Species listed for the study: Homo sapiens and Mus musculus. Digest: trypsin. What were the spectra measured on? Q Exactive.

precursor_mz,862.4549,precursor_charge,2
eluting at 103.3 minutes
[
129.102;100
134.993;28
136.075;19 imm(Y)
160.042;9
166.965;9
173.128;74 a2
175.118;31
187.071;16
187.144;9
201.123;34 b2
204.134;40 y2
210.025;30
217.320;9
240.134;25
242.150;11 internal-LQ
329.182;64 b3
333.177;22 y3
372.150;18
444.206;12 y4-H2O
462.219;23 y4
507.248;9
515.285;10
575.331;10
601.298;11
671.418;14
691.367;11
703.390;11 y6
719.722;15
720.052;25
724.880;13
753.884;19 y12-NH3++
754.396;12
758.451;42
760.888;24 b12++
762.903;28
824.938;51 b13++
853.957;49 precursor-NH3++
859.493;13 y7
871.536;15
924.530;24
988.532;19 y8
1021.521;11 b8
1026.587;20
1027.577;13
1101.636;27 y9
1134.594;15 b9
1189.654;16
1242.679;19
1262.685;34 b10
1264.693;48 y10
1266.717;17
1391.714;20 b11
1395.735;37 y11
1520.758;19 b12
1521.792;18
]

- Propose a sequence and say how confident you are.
    SLQMYLERLKEEKG - 0.99

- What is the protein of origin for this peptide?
  Enoyl-CoA delta isomerase 1, mitochondrial (ECI1, P42126, Homo sapiens), residues 289 to 302.

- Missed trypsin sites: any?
  Missed after R8, K10 and K13; count 3.

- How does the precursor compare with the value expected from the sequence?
  Theoretical m/z 862.4560; mass error -1.3 ppm.

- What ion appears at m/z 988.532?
  Ion y8 is the peak at m/z 988.532: the last 8 residues (ERLKEEKG), charge 1+.